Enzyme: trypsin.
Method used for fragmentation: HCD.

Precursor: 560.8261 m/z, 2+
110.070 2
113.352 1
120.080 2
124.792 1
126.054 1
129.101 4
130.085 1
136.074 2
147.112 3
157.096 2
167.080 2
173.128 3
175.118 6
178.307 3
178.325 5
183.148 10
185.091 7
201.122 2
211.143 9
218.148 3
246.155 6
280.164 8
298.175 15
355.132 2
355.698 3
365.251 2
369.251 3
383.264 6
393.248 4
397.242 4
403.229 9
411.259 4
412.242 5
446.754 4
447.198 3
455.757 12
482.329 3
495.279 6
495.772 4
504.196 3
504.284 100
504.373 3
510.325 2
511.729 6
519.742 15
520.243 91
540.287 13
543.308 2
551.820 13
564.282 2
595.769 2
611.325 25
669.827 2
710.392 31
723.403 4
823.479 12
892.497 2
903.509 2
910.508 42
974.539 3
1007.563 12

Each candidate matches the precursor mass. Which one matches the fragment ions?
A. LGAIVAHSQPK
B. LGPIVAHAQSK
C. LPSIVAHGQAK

Candidate C, LPSIVAHGQAK. Number of matched b and y ions: 4 for A, 4 for B and 19 for C.

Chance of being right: 99%
Peak assignments: y10++ = 504.284, y9 = 910.508, y7 = 710.392, y6 = 611.325, b3 = 298.175, y5 = 540.287, precursor-H2O++ = 551.820, y10 = 1007.563, y9++ = 455.757, y8 = 823.479, a2 = 183.148, y4 = 403.229, b2 = 211.143, b3-H2O = 280.164, internal-PS = 185.091, y10-H2O++ = 495.279, a4 = 383.264, y8++ = 412.242, y9-H2O++ = 446.754, b4 = 411.259, internal-PSIV = 397.242, y10-NH3++ = 495.772, y1-H2O = 129.101, b4-H2O = 393.248, y7++ = 355.698, y2 = 218.148, y1 = 147.112, b10 = 974.539, a5 = 482.329, y9-H2O = 892.497, y2-NH3 = 201.122, b5 = 510.325, b9 = 903.509, imm(H) = 110.070, internal-PS-H2O = 167.080, internal-PS-CO = 157.096, y1-NH3 = 130.085